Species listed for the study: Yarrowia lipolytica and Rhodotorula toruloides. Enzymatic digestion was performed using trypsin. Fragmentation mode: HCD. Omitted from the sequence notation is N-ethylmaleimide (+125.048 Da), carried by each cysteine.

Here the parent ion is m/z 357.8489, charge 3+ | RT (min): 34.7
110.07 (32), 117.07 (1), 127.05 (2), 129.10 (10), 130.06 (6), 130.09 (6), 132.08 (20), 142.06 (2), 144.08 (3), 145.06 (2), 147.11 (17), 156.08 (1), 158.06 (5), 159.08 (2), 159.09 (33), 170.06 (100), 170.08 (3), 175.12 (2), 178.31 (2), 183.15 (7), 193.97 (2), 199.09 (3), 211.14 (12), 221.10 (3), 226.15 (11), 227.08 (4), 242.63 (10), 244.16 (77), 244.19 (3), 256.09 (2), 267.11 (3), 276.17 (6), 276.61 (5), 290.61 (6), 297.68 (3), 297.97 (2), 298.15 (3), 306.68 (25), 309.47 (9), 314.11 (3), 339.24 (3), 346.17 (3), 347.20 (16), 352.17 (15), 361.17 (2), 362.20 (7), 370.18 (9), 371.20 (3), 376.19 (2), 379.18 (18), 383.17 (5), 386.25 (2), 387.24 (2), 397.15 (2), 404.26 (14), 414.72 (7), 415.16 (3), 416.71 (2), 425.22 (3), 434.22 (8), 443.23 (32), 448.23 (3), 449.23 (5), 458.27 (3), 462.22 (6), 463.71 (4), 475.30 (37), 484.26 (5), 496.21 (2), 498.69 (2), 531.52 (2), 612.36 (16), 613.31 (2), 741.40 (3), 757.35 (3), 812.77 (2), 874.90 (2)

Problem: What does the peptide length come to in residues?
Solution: 9 amino acid residues.

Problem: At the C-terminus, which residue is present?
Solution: Lysine [K].

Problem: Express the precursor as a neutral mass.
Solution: Mass (neutral) 1070.525 Da, computed as (m/z − 1.00728) × 3.

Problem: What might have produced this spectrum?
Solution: {"WGSEHATRK": 0.99}

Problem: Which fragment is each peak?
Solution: 147.11: y1 +K | 404.26: y3 +TR | 475.30: y4 +A | 612.36: y5 +H | 306.68: y5²⁺ | 741.40: y6 +E | 371.20: y6²⁺ | 414.72: y7²⁺ +S | 443.23: y8²⁺ +G | 129.10: y1-H2O | 130.09: y1-NH3 | 386.25: y3-H2O | 387.24: y3-NH3 | 458.27: y4-NH3 | 297.68: y5-H2O²⁺ | 362.20: y6-H2O²⁺ | 434.22: y8-H2O²⁺ | 352.17: precursor-NH3³⁺ | 110.07: imm(H) | 159.09: imm(W)